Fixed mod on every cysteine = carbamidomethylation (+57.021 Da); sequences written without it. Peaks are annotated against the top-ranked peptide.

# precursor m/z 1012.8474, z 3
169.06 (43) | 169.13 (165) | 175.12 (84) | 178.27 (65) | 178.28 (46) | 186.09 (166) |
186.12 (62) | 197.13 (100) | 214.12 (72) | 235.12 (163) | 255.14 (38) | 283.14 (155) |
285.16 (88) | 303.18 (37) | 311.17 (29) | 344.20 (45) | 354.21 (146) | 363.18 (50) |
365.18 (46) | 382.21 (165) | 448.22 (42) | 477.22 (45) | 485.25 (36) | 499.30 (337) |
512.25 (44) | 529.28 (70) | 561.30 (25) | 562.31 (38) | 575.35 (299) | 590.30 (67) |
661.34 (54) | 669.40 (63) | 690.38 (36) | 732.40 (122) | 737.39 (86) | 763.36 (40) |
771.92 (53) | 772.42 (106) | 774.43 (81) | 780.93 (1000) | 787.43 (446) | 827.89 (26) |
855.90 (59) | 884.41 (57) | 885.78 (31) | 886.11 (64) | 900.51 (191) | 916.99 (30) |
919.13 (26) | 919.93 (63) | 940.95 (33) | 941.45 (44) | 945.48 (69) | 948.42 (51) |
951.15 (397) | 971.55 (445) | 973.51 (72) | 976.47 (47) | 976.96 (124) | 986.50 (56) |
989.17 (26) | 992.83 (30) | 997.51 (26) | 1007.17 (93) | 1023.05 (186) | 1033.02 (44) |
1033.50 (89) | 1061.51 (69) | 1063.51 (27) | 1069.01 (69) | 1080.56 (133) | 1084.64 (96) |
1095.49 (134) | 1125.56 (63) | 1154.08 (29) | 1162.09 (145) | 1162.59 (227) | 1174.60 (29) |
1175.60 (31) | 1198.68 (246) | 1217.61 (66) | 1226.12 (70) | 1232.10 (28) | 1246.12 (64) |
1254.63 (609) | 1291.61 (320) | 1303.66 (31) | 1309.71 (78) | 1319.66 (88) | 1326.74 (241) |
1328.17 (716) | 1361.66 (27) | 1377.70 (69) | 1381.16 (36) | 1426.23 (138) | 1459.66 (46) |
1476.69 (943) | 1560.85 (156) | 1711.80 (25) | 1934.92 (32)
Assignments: 175.12 -> y1+ +R | 575.35 -> y5+ | 690.38 -> y6+ +D | 787.43 -> y7+ +P | 900.51 -> y8+ +L | 971.55 -> y9+ +A | 1084.64 -> y10+ +I | 1198.68 -> y11+ +N | 1326.74 -> y12+ +Q | 732.40 -> y13++ +H | 1560.85 -> y14+ +P | 780.93 -> y14++ | 973.51 -> y17++ +NRD | 1023.05 -> y18++ +V | 1080.56 -> y19++ +D | 1162.09 -> y20++ +Y | 1226.12 -> y21++ +Q | 1254.63 -> y22++ +G | 1328.17 -> y23++ +F | 1377.70 -> y24++ +V | 1426.23 -> y25++ +P | 951.15 -> y25+++ | 989.17 -> y26+++ +N | 186.09 -> b2+ +AN | 283.14 -> b3+ +P | 382.21 -> b4+ +V | 529.28 -> b5+ +F | 1361.66 -> b12+ | 1476.69 -> b13+ +D | 855.90 -> b15++ +PH | 919.93 -> b16++ +Q | 976.96 -> b17++ +N | 1033.50 -> b18++ +I | 1069.01 -> b19++ +A | 1125.56 -> b20++ +L | 1309.71 -> y12-NH3+ | 771.92 -> y14-H2O++ | 772.42 -> y14-NH3++ | 1217.61 -> y21-NH3++ | 1246.12 -> y22-NH3++ | 1319.66 -> y23-NH3++ | 169.06 -> b2-NH3+ | 365.18 -> b4-NH3+ | 512.25 -> b5-NH3+ | 1459.66 -> b13-NH3+ | 255.14 -> a3+ | 354.21 -> a4+ | 1007.17 -> precursor-NH3+++ | 169.13 -> int PV-CO | 186.12 -> int VN-CO | 197.13 -> int PV | 214.12 -> int VN | 235.12 -> int PH | 311.17 -> int NPV | 344.20 -> int PVF | 363.18 -> int PHQ | 477.22 -> int PHQN | 485.25 -> int DVNR | 590.30 -> int PHQNI | 661.34 -> int PHQNIA | 1162.59 -> y20++ 13C
Proposed sequence: ANPVFGQYDVNRDPHQNIALPDSLLSR (very high)
Chemical formula: C133H206N40O42
Monoisotopic mass: 3035.5213 Da
Matched intensity: 81%
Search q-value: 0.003
Organism: Saccharomyces cerevisiae
Observed mass: 3035.520 Da

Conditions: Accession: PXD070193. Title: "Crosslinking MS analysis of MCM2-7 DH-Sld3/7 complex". The material is from Saccharomyces cerevisiae. Protease: trypsin. For these measurements the instrument was Orbitrap Fusion Lumos.